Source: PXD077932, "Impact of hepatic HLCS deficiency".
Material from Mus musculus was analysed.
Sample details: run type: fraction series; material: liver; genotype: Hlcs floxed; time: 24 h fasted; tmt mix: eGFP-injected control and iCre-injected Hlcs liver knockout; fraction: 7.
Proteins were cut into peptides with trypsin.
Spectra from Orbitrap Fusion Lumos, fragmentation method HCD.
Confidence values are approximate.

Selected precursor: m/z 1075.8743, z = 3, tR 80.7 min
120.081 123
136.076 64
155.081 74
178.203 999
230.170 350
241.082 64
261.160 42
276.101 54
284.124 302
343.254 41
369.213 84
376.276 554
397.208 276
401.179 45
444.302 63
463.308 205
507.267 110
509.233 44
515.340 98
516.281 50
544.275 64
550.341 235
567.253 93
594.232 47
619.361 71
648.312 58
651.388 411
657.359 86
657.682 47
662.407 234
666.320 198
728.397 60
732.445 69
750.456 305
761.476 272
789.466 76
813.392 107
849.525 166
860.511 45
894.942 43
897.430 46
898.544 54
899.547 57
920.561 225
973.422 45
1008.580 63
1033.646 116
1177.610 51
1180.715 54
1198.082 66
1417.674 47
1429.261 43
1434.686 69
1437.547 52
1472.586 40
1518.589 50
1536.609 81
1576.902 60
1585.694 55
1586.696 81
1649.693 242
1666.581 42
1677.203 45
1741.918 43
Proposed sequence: HATGEAVFC(cam)DDM(ox)SVLPGELFLAVVTSSK(tmt)
Match probability: 99%
Modified residues: carbamidomethylation on C9, oxidation on M12 and a TMT 6/10/11-plex tag on K28 | Precursor error: +2.3 ppm | Matched intensity: 59% | Source protein: Aldehyde oxidase 3 (Aox3, G3X982) | Taxon: Mus musculus | Measured neutral mass: 3224.601 Da
Ions assigned:
ion	m/z
imm F	120.081
int PG	155.081
intact tag	230.170
int LF	261.160
int PGE	284.124
y1	376.276
int LPGE	397.208
y2	463.308
int PGELF	544.275
y3	550.341
b6	567.253
b7-H2O	648.312
y4	651.388
int PGELFL	657.359
b7	666.320
y5-H2O	732.445
y5	750.456
b8	813.392
y6	849.525
y7	920.561
b9	973.422
y8	1033.646
y9	1180.715
b13	1437.547
b14-H2O	1518.589
b14	1536.609
y13	1576.902
b15-CH4SO	1585.694
b15-CH4SO M+1	1586.696
b15	1649.693